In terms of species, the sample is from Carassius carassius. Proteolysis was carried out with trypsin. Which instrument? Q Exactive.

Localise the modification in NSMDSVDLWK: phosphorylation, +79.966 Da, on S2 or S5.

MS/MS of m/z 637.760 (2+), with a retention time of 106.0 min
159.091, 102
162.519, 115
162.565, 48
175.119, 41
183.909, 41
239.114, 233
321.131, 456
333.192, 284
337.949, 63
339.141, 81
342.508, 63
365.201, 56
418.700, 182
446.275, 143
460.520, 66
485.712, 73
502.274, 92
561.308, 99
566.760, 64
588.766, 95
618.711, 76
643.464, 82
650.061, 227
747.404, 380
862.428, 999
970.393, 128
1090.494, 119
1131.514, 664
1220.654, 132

The answer is S2, corresponding to NS(+79.97)MDSVDLWK. The fragment evidence, y6+ at 747.404 and y7+ at 862.428, agrees with S2 but not with S5.

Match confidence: 99%
Ion assignments:
333.19 y2+
446.28 y3+
561.31 y4+
747.40 y6+
862.43 y7+
365.20 y6-H2O++
588.77 prec-H3PO4++
159.09 immonium W